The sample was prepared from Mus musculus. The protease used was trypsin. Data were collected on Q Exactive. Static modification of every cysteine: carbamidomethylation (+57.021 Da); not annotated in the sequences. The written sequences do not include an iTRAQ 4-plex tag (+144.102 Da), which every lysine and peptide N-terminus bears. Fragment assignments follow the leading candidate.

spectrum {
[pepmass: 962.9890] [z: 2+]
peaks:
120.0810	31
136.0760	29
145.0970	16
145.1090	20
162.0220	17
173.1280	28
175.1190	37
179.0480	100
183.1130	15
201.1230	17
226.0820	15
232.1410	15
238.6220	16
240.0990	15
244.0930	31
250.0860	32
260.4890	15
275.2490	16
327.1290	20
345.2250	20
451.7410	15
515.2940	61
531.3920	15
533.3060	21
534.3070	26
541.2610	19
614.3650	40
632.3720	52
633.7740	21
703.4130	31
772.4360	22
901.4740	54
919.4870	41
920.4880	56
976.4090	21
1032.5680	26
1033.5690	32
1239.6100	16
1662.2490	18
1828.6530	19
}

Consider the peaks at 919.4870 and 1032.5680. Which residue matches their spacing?
The spacing comes out at 113.0810. That corresponds to leucine or isoleucine (L/I), residue mass 113.0841.

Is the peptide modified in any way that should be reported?
No, none to report.

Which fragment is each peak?
y1 (179.0480), y2 (250.0860), b1 (232.1410), b2 (345.2250), b4 (533.3060), b5 (632.3720), b6 (703.4130), b8 (919.4870), b9 (1032.5680), b4-H2O (515.2940), b5-H2O (614.3650), b7-H2O (772.4360), b8-H2O (901.4740), int LS-CO (173.1280), int LS-H2O (183.1130), int LS (201.1230), int NE-H2O (226.0820), int NE (244.0930), cleaved tag (145.1090), b9 isotope (1033.5690)

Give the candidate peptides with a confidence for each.
1) SLSTVASELVNETVTAC (99%)

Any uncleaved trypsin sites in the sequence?
Missed sites: 0.

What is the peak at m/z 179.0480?
Identity of m/z 179.0480: y1 - the last residue (C), charge 1+.

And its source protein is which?
A-kinase anchor protein 3 (Akap3, O88987), residues 171 to 187.